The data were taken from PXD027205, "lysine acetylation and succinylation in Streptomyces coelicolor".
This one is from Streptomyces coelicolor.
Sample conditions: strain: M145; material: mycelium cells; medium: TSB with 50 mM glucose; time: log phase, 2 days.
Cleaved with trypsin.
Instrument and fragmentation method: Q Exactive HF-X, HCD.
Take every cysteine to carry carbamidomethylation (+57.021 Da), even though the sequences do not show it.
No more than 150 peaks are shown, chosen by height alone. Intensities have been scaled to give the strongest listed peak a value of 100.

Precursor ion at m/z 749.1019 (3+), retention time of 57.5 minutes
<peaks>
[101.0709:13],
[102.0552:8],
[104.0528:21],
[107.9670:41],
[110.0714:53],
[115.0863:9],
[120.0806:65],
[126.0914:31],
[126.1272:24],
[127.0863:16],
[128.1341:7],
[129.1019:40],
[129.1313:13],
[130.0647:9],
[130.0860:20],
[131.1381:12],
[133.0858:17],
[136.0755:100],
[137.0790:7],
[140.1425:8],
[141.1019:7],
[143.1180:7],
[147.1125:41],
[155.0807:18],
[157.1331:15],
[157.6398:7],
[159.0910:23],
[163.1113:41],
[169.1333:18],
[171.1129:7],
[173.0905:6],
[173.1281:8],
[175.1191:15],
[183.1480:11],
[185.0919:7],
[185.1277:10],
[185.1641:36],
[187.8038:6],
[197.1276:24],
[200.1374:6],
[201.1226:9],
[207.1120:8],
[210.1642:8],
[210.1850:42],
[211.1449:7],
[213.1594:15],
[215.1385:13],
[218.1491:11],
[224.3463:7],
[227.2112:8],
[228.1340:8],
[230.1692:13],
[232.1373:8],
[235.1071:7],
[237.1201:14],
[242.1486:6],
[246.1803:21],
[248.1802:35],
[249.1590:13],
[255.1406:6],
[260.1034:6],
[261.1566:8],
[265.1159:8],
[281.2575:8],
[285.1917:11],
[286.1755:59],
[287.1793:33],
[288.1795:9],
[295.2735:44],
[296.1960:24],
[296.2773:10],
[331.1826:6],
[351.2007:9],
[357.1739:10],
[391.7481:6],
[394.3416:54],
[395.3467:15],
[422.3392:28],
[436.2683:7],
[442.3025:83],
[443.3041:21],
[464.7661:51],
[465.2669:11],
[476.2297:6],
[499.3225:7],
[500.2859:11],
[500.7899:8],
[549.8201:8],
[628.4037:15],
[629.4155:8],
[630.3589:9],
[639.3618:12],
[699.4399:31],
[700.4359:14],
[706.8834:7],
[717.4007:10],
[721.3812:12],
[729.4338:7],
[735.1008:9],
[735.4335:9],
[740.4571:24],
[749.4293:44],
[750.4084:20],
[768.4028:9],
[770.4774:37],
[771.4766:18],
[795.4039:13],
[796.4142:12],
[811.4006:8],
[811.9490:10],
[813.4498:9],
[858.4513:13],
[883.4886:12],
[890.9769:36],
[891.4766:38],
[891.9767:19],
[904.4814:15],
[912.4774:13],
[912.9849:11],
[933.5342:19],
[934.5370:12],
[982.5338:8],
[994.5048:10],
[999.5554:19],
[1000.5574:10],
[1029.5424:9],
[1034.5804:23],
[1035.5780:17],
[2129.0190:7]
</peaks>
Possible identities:
1) LK[Carbamyl]TLLQMGAVLTYAASVPVVK: 0.70
2) [Carbamyl]-LKTLLQMGAVLTYAASVPVVK: 0.15
Protein: Phospho-2-dehydro-3-deoxyheptonate aldolase (aroH, P80574) | Taxon: Streptomyces coelicolor | Measured neutral mass: 2244.284 Da
Assigned peaks (top candidate): 101.0709 immonium Q; 104.0528 immonium M; 129.1019 y1-18; 130.0860 y1-17; 136.0755 immonium Y; 137.0790 immonium Y isotope; 147.1125 y1; 173.1281 y3^2+; 228.1340 GAV internal; 246.1803 y2; 260.1034 MGA internal; 285.1917 b2; 296.1960 VPV internal; 442.3025 y4; 443.3041 y4 isotope; 464.7661 b8^2+; 465.2669 b8^2+ isotope; 499.3225 b4; 500.2859 b9^2+; 500.7899 b9^2+ isotope; 549.8201 b10^2+; 628.4037 y6; 699.4399 y7; 740.4571 b6; 770.4774 y8; 771.4766 y8 isotope; 933.5342 y9; 934.5370 y9 isotope; 982.5338 b9-17; 999.5554 b9; 1000.5574 b9 isotope; 1034.5804 y10; 1035.5780 y10 isotope